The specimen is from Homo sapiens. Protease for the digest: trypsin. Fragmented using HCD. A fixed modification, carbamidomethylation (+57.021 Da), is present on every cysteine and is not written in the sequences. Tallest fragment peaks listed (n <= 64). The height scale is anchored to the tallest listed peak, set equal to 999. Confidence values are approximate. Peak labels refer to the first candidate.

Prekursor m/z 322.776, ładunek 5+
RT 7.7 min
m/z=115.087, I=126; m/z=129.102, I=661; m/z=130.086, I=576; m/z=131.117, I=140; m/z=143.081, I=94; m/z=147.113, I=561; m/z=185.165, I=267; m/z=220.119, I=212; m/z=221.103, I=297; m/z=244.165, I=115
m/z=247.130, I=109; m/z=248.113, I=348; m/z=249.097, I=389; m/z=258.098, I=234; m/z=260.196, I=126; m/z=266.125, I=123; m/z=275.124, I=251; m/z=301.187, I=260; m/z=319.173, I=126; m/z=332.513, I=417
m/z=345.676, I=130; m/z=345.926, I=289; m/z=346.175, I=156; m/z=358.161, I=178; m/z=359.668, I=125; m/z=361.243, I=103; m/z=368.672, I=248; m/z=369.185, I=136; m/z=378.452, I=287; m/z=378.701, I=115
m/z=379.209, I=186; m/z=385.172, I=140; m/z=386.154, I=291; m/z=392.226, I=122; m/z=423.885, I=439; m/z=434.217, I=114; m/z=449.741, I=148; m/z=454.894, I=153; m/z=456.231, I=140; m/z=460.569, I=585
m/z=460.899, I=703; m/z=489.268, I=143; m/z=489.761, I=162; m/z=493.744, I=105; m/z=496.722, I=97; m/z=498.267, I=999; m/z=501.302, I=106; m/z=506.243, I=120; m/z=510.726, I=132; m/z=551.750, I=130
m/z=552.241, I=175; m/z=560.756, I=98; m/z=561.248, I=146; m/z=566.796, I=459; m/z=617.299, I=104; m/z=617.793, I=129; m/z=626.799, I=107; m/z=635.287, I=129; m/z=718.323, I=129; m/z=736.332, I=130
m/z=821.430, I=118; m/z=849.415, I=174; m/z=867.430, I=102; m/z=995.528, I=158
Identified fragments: 498.267 y8++; 129.102 y1-H2O; 130.086 y1-NH3; 147.113 y1; 566.796 y9++; 423.885 y10+++; 332.513 y8+++; 185.165 a2; 379.209 int. IQH; 995.528 y8; 449.741 y7++; 369.185 int. PDR; 736.332 int. PDRHET; 635.287 int. PDRHE; 260.196 y2; 319.173 precursor-H2O^5; 392.226 y6++; 506.243 int. HPDR; 361.243 y3
Proposed peptide: VIQHHPDRHETLK
Confidence in the match: 99%
Modifications: none
Formula: C70H112N24O20
Share of listed intensity explained: 41%
Bonds covered: 8 of 12
From protein: THO complex subunit 7 (THOC7, Q6I9Y2)
Residues: 125-137
Species: Homo sapiens
Measured neutral mass: 1608.844 Da